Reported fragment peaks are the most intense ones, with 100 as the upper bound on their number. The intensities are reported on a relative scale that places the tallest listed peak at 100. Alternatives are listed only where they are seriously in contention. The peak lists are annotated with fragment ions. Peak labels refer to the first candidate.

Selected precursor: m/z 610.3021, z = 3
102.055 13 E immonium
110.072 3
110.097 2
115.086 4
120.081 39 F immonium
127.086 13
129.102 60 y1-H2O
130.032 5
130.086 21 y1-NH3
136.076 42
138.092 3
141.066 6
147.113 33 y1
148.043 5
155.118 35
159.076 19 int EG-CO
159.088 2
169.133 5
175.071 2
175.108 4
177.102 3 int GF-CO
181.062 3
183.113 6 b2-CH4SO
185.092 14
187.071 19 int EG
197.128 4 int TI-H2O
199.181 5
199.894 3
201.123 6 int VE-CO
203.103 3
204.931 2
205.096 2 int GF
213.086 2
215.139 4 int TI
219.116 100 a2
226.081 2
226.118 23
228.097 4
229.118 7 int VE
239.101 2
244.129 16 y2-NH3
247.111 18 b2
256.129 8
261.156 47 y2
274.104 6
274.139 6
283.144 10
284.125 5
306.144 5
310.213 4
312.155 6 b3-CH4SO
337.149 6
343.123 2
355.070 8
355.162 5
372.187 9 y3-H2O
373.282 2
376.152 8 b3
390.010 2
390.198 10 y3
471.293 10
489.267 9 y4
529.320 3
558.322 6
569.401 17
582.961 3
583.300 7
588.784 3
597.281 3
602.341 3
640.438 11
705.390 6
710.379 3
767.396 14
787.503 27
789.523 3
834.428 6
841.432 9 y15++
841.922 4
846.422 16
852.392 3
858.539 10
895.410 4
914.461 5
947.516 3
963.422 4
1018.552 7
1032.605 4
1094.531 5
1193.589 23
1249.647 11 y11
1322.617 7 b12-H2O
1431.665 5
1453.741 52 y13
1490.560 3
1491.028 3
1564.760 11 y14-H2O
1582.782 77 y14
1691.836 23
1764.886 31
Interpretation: M[Oxidation]VEGFFDRGATIVENK
Est. probability: 99%
PTMs: oxidation on M1
Elemental formula: C80H125N21O26S
Calculated mass: 1827.8825 Da
Backbone bonds with an ion: 8 of 15
Species: Danio rerio
Measured neutral mass: 1827.884 Da
Residues the ladder does not order: G4-F5, F6-I12

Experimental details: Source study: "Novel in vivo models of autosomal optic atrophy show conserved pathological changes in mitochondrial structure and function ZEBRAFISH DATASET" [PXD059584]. The sample was taken from Danio rerio. Conditions of this sample: material: larval heads. Protein cleavage by trypsin. Note that the instrument was Q Exactive. Fragment peaks have been charge-reduced to 1+ wherever their charge could be determined.